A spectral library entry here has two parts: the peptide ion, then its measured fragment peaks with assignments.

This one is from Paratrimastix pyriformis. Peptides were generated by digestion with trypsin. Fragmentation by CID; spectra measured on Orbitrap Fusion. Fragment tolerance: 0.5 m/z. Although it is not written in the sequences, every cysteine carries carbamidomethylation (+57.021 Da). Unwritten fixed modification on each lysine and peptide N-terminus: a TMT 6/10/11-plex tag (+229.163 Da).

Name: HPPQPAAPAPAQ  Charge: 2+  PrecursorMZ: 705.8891
218.23 3 y(2)
230.28 3
315.26 44 y(3)
316.16 2
337.30 6
367.28 18 b(1)
386.28 3 y(4)
429.37 4 b(6)^2
464.78 16 b(7)^2
483.26 48 y(5)
483.99 5
491.32 3
513.34 5 b(8)^2
534.86 6
548.81 32 b(9)^2
554.34 19 y(6)
562.21 7
597.35 5 b(10)^2
618.86 6
632.86 45 b(11)^2
674.33 2
687.93 3
689.38 25 b(4)
690.53 3 b(4) 13C
696.94 8 parent-H2O^2
697.55 6
722.39 13 y(8)
730.29 2
857.53 20 b(6)
900.48 4 a(7)
927.60 3
928.64 100 b(7)
1025.57 2 b(8)
1044.70 24 y(11)
1045.98 3
1068.78 2
1096.11 3
1096.78 72 b(9)
1098.09 3
1264.90 3 b(11)
Match confidence: secure, 99%